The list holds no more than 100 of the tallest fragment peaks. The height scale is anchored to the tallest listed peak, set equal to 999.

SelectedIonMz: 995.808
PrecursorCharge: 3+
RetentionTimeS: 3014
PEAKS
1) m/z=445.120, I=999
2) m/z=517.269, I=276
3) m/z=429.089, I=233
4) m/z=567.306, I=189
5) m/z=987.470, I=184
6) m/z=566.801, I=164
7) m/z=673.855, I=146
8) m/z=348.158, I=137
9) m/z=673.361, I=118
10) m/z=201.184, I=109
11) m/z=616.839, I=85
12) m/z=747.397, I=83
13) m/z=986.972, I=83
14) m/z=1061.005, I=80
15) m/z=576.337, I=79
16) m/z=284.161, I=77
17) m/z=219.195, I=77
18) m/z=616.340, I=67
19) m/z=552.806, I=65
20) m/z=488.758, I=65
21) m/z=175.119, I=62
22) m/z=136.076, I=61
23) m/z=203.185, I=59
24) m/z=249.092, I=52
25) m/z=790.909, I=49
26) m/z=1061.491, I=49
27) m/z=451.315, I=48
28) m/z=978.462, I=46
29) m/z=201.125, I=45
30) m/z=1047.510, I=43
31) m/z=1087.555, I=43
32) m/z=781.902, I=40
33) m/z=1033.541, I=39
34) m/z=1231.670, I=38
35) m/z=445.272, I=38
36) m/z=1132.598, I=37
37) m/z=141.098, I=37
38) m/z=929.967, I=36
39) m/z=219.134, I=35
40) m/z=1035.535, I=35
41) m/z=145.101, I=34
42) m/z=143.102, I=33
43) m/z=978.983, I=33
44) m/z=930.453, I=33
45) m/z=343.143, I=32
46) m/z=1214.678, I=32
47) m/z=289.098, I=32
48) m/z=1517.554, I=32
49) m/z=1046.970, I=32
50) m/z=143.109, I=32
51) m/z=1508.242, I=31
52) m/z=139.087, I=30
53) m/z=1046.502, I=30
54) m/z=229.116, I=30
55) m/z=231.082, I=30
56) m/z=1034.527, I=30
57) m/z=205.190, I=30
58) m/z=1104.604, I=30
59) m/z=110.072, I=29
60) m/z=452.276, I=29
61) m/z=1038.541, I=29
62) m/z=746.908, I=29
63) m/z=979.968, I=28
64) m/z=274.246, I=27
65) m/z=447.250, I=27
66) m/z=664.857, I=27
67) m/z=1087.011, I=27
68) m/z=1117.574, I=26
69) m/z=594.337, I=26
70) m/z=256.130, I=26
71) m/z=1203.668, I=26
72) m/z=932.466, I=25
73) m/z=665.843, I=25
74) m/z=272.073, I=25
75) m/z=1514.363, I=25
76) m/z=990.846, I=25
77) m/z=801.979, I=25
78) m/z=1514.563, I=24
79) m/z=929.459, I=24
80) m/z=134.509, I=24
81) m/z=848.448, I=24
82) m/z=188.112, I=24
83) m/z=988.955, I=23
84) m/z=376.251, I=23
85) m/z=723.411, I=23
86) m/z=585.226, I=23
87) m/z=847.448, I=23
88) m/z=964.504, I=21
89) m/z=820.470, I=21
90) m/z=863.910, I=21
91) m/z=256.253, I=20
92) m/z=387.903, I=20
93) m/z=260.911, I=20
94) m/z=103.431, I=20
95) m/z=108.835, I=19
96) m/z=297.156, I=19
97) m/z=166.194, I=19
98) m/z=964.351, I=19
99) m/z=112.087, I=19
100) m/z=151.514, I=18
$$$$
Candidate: [+304.2054]-RDSGQQGVVNFSYDDFIQC[+57.0215]VM[+15.9949]TV, very high
Molecular formula: C121[13C]7H197N34[15N]O43S2 | Backbone bonds with an ion: 11 of 22 | Stretches of unproven order: R1-D2, S3-Q5, S12-D14, F16-M21, T22-V23
Peak assignments: 112.087 Imm-R-NH3, 136.076 Imm-Y, 201.125 y2-H2O, 219.134 y2, 348.158 y3-H2O, 488.758 b6 2+, 517.269 b7 2+, 566.801 b8 2+, 567.306 b8 2+ iso1, 576.337 b2, 616.340 b9 2+, 616.839 b9 2+ iso1, 664.857 b10-NH3 2+, 673.361 b10 2+, 673.855 b10 2+ iso1, 746.908 b11 2+, 781.902 b12-NH3 2+, 820.470 a5, 848.448 b5, 929.459 b14 2+, 929.967 b14 2+ iso1, 930.453 b14 2+ iso2, 978.462 b15-NH3 2+, 986.972 b15 2+, 987.470 b15 2+ iso1, 1033.541 b7, 1034.527 b7 iso1, 1035.535 b7 iso2, 1104.604 a8, 1132.598 b8, 1203.668 a9, 1231.670 b9

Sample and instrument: Derived from Rattus rattus. Conditions of this sample: material: INS-1E insulinoma cells; strain: INS-1E. Cleaved with trypsin. Peptides were fragmented with HCD and the spectra were recorded on LTQ Orbitrap Velos.